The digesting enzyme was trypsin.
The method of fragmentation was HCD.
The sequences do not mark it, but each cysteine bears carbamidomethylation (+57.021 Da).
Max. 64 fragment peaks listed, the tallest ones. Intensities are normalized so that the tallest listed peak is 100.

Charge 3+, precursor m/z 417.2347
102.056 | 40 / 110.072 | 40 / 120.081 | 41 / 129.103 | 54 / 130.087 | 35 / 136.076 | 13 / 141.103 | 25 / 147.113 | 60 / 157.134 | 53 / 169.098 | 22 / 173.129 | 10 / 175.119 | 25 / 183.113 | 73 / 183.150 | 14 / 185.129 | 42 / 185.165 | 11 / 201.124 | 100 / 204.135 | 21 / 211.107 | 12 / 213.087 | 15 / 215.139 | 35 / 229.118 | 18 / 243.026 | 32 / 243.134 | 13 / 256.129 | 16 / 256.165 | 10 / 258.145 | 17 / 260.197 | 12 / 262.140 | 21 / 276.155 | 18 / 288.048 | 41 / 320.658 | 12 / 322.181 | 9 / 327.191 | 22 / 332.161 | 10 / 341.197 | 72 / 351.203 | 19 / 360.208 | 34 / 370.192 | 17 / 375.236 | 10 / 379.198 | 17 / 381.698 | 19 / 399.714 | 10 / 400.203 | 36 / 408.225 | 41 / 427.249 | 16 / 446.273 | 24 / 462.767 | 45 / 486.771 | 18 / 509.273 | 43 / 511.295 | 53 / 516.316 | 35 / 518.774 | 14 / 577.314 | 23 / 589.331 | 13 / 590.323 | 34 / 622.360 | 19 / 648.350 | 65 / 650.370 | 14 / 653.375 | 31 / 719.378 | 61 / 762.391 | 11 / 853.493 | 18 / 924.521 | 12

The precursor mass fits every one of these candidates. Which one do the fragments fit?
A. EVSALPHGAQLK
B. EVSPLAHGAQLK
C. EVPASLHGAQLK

C. Matched b and y ion counts: 7 for A, 7 for B and 11 for C.

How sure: 99%
Peak assignments: {"a2": 201.124, "y10^3": 341.197, "y1": 147.113, "y1-H2O": 129.103, "y10^2": 511.295, "y9^2": 462.767, "a1": 102.056, "immonium H": 110.072, "y5": 516.316, "y1-NH3": 130.087, "y6": 653.375, "y6^2": 327.191, "b2": 229.118, "y8": 853.493, "b4-H2O": 379.198, "y8^2": 427.249, "int. PAS": 256.129, "b2-H2O": 211.107, "y2": 260.197, "y9": 924.521}